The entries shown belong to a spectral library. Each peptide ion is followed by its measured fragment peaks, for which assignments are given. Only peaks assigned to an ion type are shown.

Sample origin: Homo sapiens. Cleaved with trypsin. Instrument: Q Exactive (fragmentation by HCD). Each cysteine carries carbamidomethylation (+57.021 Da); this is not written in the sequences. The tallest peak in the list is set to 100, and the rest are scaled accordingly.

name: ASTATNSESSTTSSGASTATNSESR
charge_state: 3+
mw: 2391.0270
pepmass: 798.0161
Mz: [173.092,175.118,216.097,217.082,242.113,260.123,262.150,303.130,313.149,331.160,414.198,432.207,478.225,546.251,592.264,676.290,693.314,764.351,847.386,848.383,865.402,934.424,935.425,952.431,1023.462,1080.489,1167.520,1236.538,1254.551]
I: [7,7,13,5,41,6,19,7,24,8,10,12,22,6,37,10,100,90,9,9,66,8,9,99,30,45,25,9,21]
assignment: ["int. TA","y1","int. TN","int. SE","b3-18","b3","y2","int. TNS","b4-18","b4","b5-18","b5","y4","b6","y5","y6-17","y6","y7","y8-18","y8-18+i","y8","y9-18","y9-18+i","y9","y10","y11","y12","y13-18","y13"]
Estimated confidence: very strong, 99%